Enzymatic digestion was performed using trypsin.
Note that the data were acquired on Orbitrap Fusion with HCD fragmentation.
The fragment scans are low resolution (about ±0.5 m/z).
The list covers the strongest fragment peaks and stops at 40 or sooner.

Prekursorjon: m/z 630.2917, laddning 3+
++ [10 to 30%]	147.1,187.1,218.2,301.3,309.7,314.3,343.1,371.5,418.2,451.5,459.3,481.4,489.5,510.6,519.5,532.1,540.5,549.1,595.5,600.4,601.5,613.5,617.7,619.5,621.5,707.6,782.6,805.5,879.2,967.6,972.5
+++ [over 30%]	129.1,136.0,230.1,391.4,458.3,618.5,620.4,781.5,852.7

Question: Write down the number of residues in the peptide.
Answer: 17 residues long.

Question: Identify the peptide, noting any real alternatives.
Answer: TKGMMASTNDAYC(cam)PTLK (almost certain)

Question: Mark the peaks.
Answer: 147.1: y1, 458.3: y4, 618.5: y5, 309.7: y5^2, 781.5: y6, 391.4: y6^2, 852.7: y7, 967.6: y8, 230.1: b2, 418.2: b4, 549.1: b5, 620.4: b6, 519.5: b10^2, 129.1: y1-H2O, 600.4: y5-H2O, 707.6: b7 or b13-H2O^2, 136.0: imm(Y), 459.3: y4+i, 619.5: y5+i, 621.5: b6+i, 782.6: y6+i

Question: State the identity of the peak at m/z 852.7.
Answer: It is y7 at m/z 852.7: the last 7 residues (AYCPTLK), charge 1+.

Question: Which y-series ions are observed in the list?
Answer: y1, y4, y5, y6, y7 and y8.

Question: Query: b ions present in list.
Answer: b2, b4, b5, b6 and b10.